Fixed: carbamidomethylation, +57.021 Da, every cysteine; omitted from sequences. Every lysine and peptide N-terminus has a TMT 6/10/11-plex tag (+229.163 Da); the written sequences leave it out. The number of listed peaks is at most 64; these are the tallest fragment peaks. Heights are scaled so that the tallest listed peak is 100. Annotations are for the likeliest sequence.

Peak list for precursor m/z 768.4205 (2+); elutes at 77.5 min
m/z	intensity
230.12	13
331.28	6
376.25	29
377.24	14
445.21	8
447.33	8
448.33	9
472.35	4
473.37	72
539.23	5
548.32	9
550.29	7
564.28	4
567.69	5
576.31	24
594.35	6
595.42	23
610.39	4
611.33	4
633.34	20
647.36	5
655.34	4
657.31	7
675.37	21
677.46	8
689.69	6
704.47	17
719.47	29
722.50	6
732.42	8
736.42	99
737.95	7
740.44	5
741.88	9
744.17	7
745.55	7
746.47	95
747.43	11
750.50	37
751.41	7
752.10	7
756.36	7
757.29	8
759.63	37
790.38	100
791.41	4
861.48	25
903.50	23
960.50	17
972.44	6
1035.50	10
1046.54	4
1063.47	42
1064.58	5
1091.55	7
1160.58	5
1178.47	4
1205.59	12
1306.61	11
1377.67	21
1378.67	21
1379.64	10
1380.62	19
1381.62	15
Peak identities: 376.25 y1; 473.37 y2; 633.34 y3; 746.47 y4; 861.48 y5; 960.50 y6; 1091.55 y7; 1205.59 y8; 331.28 b1; 445.21 b2; 576.31 b3; 675.37 b4; 790.38 b5; 903.50 b6; 1063.47 b7; 1160.58 b8; 594.35 y8-H2O++; 657.31 b4-H2O; 1046.54 b7-NH3; 548.32 a3; 647.36 a4; 1035.50 a7; 759.63 precursor-H2O++; 747.43 y4 isotope; 791.41 b5 isotope; 1064.58 b7 isotope
Possible identities:
1. TNMVDLCPK: 0.99
Formula: C60[13C]8H116N14[15N]2O19S2
Calculated monoisotopic mass: 1534.8253 Da
Organism: Homo sapiens
Observed mass: 1534.826 Da

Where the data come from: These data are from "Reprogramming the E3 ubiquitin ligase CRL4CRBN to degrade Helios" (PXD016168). Sample: Homo sapiens. The protein sample was treated with trypsin for digestion. How were the spectra acquired? On Orbitrap Fusion Lumos, using CID. Fragments were measured at unit resolution, so match them within 0.5 m/z.